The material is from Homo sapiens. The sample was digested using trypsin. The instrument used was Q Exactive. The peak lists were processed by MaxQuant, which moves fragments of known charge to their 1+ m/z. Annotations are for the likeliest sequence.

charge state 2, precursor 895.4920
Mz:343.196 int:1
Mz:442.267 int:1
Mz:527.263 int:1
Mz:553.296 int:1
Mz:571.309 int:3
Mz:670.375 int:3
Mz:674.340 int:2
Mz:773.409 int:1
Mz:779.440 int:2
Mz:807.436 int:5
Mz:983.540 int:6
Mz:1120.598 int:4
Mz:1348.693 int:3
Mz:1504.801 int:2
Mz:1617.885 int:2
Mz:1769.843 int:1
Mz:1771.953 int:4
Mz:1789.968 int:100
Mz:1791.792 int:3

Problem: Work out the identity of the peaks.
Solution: 527.263 is y4, 674.340 is y5, 773.409 is y6, 983.540 is y8, 1120.598 is y9, 1348.693 is y11, 1504.801 is y13, 1617.885 is y14, 343.196 is b4, 442.267 is b5, 571.309 is b6, 670.375 is b7, 807.436 is b8, 553.296 is b6-H2O, 779.440 is a8, 1789.968 is precursor

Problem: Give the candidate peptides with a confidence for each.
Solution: ATLGVEVHPLVFHTNR
Estimated confidence: 99%

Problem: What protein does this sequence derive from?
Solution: GTP-binding nuclear protein Ran (RAN, P62826), residues 41 to 56.

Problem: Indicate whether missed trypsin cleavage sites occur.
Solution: Count: 0.

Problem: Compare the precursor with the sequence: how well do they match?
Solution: Taking 895.4890 as the calculated m/z, the error equals +3.3 ppm.